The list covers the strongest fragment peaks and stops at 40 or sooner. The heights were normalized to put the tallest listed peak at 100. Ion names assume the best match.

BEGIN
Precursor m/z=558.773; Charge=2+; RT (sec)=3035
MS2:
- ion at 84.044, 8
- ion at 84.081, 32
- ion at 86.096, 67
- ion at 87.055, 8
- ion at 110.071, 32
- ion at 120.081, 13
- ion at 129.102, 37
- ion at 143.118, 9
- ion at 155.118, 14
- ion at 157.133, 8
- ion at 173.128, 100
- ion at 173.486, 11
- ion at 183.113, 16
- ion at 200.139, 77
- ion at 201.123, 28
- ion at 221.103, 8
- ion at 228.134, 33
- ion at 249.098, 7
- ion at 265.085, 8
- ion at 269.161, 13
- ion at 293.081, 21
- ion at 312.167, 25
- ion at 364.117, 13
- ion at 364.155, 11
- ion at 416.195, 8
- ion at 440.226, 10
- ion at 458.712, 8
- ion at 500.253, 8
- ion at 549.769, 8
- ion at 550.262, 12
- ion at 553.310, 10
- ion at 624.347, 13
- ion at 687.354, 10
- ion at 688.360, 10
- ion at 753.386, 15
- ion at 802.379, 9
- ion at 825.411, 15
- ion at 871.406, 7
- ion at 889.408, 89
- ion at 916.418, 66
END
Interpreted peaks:
269.161: y2 +HL
416.195: y3 +M(+15.99)
687.354: y6 +TGI
802.379: y7 +D
889.408: y8 +S
228.134: b2 +NI
825.411: y8-CH4SO
871.406: y8-H2O
87.055: a1
200.139: a2
549.769: precursor-H2O++
550.262: precursor-NH3++
173.128: internal IS-CO
183.113: internal IS-H2O
201.123: internal IS
86.096: immonium L/I
110.071: immonium H
Putative IDs:
1) NISDTGIM(+15.99)HL, very strong, 99%
Formula: C46H77N13O17S | Calculated monoisotopic mass: 1115.5281 Da | Organism: Homo sapiens | Neutral mass: 1115.531 Da | Residues whose order the peaks leave open: N1-I2, T5-I7, H9-L10

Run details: Species sampled: Homo sapiens. Sample conditions: run type: fraction series; strain: SK-N-MC expressing HLA-A*02:01; material: cells; health: Ewing sarcoma; treatment: interferon gamma; dose: 100 IU/mL; time: 24 h; extract: HLA class I peptides (bb7.2 immunoprecipitation); fraction: 3. A protease was not used on the sample before the peptides were measured. Instrument: Orbitrap Fusion (fragmentation by HCD).